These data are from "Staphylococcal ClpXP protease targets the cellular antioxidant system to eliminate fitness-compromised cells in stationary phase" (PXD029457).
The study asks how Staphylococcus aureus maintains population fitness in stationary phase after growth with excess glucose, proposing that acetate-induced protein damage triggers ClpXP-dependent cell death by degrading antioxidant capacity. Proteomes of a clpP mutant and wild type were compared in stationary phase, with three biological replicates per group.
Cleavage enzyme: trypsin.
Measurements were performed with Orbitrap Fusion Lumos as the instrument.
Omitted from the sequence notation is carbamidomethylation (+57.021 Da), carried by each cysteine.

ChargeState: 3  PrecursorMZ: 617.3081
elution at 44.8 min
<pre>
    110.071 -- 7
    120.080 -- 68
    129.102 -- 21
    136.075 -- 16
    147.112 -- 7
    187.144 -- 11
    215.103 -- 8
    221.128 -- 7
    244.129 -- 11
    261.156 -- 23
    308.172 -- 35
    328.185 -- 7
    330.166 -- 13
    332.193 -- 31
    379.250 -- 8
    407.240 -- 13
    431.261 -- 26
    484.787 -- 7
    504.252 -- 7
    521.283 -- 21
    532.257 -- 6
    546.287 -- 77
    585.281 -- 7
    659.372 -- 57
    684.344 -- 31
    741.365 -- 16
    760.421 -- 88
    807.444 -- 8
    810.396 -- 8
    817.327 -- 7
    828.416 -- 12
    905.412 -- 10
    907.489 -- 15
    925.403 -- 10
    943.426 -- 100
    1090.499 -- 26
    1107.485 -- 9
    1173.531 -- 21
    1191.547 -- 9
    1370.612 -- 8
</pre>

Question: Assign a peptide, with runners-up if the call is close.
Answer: VAHVNYGSDFTIDVANK (very high)

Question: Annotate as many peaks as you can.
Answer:
147.112,y1
261.156,y2
332.193,y3
431.261,y4
546.287,y5
659.372,y6
760.421,y7
907.489,y8
308.172,b3
407.240,b4
521.283,b5
684.344,b6
741.365,b7
943.426,b9
1090.499,b10
1191.547,b11
129.102,y1-H2O
244.129,y2-NH3
504.252,b5-NH3
810.396,b8-H2O
1173.531,b11-H2O
215.103,int(DV)
328.185,int(IDV)
330.166,int(TID)
110.071,immonium H
120.080,immonium F
136.075,immonium Y

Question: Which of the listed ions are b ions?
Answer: b3, b4, b5, b6, b7, b9, b10 and b11.

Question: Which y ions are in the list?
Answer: y1, y2, y3, y4, y5, y6, y7 and y8.